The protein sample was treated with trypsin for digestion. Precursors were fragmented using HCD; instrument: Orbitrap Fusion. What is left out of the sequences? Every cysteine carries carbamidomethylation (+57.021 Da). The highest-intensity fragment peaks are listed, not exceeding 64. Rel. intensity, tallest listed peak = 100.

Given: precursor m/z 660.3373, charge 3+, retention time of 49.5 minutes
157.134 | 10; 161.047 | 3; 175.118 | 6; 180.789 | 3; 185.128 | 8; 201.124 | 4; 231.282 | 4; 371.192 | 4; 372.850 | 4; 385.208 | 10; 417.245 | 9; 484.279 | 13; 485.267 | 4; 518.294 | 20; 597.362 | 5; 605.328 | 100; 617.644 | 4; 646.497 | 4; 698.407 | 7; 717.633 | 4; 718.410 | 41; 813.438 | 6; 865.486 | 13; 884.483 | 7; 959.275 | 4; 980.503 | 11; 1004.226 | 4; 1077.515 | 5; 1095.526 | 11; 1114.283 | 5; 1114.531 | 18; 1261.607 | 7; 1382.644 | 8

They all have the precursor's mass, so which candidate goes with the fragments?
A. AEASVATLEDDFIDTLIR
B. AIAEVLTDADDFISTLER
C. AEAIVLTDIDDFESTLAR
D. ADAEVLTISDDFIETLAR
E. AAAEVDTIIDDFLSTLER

Answer B: AIAEVLTDADDFISTLER.

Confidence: 99%
Identified fragments: 157.134 [a2], 175.118 [y1], 185.128 [b2], 201.124 [IS internal], 385.208 [b4], 417.245 [y3], 484.279 [b5], 518.294 [y4], 597.362 [b6], 605.328 [y5], 698.407 [b7], 718.410 [y6], 813.438 [b8], 865.486 [y7], 884.483 [b9], 980.503 [y8], 1077.515 [y9-H2O], 1095.526 [y9], 1114.531 [b11], 1261.607 [b12], 1382.644 [y12]